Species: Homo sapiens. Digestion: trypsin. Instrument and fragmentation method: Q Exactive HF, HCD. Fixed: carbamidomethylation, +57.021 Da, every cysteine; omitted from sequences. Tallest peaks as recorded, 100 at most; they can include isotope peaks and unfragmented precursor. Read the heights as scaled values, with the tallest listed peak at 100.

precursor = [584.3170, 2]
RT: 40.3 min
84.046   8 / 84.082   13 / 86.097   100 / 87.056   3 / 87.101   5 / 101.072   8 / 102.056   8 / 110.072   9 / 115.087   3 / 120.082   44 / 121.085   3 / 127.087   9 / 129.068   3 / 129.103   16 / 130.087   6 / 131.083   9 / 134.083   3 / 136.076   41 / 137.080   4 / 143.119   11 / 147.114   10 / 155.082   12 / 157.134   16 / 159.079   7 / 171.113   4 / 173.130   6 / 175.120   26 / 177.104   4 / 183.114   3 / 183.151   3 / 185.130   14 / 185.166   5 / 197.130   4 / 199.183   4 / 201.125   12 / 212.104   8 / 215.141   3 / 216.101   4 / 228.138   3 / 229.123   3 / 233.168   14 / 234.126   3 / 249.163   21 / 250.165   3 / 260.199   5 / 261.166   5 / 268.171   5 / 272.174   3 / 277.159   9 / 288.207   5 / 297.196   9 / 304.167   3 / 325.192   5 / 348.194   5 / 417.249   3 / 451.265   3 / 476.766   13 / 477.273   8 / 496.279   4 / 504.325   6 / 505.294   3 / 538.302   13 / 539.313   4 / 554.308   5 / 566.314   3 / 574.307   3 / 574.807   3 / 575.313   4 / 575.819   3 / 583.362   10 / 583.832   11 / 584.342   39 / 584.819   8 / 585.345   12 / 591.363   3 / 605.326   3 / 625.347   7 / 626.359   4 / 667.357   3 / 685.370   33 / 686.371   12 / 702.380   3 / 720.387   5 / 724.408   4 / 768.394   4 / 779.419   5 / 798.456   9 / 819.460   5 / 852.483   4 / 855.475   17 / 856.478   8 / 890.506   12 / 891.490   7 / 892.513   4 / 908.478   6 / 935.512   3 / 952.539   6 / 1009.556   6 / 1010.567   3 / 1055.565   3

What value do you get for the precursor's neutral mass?
The neutral mass is 1166.619 Da, from (m/z − 1.00728) × 2.

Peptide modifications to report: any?
No, none.

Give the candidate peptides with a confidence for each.
1. SAGPGLFSYIR [very strong, 99%]

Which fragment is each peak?
L/I immonium	86.097
F immonium	120.082
Y immonium	136.076
y5	685.370
y1	175.120
y7	855.475
y4	538.302
y8++	476.766
int. GP	155.082
y5 M+1	686.371
int. GL-CO	143.119
a2	131.083
y6	798.456
int. GP-CO	127.087
int. GPG	212.104
y7 M+1	856.478
int. AG-CO	101.072
b2	159.079
y8	952.539
y9	1009.556
L/I immonium M+1	87.101
int. LFS	348.194
y2	288.207
int. GPGL	325.192
b3	216.101
parent-H2O++	575.313
Y immonium M+1	137.080
int. GL	171.113
y9-H2O++	496.279
y8-NH3	935.512
y3	451.265
parent-H2O++ M+1	575.819
F immonium M+1	121.085
y9 M+1	1010.567
y5-H2O	667.357
int. AG	129.068

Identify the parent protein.
Amino acid transporter heavy chain SLC3A2 (SLC3A2, P08195), residues 545 to 555.

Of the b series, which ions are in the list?
b2 and b3.

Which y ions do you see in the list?
y1, y2, y3, y4, y5, y6, y7, y8 and y9.

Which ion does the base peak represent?
m/z 86.097, ion L/I immonium, the immonium ion of leucine or isoleucine.